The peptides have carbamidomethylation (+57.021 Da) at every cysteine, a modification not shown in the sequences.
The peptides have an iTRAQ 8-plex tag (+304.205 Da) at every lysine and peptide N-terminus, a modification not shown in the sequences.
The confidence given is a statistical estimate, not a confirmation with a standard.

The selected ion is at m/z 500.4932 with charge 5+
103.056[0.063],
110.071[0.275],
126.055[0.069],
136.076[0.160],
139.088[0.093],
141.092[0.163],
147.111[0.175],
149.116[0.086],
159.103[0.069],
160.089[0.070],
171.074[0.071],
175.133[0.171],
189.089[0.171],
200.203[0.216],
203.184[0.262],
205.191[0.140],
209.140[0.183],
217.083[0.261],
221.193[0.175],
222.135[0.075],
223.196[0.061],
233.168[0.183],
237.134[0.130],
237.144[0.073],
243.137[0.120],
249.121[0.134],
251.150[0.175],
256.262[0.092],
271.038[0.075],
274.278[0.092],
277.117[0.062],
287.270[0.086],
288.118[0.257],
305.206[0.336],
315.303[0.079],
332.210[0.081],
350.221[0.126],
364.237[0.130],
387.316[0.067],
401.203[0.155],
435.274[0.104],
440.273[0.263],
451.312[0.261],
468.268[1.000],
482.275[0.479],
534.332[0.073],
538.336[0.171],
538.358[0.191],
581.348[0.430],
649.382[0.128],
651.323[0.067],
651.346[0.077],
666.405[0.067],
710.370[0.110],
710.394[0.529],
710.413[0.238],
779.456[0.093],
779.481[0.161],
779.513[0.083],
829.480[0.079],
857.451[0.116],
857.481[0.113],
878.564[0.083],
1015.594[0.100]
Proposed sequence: YLEFISEAIIHVLQSK, probability 99%
Modified residues: only the fixed ones; Formula: C103[13C]14H188N26[15N]2O31; Observed mass: 2497.430 Da
Peak identities:
  451.312 y1 +K
  538.358 y2 +S
  666.405 y3 +Q
  779.481 y4 +L
  878.564 y5 +V
  1015.594 y6 +H
  468.268 b1 +Y
  581.348 b2 +L
  710.394 b3 +E
  857.481 b4 +F
  649.382 y3-NH3
  440.273 a1
  288.118 int(SEA)
  110.071 imm. H
  136.076 imm. Y

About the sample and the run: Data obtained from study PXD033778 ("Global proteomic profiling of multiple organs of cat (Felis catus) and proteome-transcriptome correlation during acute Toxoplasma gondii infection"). Species sampled: Felis catus. Sample conditions: time: 7 days post-infection. Protease for the digest: trypsin. Instrument | TripleTOF 5600.